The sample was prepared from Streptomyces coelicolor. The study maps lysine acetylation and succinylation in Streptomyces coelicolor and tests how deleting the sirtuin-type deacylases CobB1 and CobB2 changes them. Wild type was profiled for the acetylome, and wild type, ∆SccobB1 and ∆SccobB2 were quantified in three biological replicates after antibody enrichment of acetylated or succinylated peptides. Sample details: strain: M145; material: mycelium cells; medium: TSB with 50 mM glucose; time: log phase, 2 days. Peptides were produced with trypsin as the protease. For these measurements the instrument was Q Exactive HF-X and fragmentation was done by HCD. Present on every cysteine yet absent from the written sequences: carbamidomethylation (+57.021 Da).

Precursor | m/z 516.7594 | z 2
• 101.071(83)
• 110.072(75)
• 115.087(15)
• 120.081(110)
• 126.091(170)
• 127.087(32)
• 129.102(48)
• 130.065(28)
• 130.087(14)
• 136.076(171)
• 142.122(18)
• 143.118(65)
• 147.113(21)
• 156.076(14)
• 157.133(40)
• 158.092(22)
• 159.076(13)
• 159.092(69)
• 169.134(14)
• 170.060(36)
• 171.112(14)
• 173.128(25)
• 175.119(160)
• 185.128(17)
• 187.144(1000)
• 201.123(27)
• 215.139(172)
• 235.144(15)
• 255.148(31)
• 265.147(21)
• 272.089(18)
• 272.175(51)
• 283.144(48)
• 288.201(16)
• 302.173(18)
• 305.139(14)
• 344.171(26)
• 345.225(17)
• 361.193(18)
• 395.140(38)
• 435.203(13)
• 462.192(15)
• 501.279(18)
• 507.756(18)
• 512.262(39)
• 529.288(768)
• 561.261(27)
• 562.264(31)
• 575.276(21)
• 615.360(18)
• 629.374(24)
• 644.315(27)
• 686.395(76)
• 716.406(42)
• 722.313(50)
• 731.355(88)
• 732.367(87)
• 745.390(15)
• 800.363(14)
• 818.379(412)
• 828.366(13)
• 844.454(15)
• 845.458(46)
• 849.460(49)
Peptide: TLSSDPAWR (prob. 99%)
Modifications: none; Molecular formula: C45H69N13O15; Calculated monoisotopic mass: 1031.5036 Da; Precursor mass error: +0.6 ppm; Matched intensity: 60%; Bonds covered: 5 of 8; Order not fixed by the main ion series: T1-L2, P6-W8
Interpreted peaks: 187.144 [a2], 529.288 [y4], 818.379 [y7], 215.139 [b2], 175.119 [y1], 159.092 [W immonium], 512.262 [y4-NH3], 201.123 [internal-LS], 644.315 [y5], 344.171 [y2-NH3], 173.128 [internal-LS-CO], 158.092 [y1-NH3], 265.147 [y4++], 302.173 [b3], 507.756 [prec-H2O++], 800.363 [y7-H2O]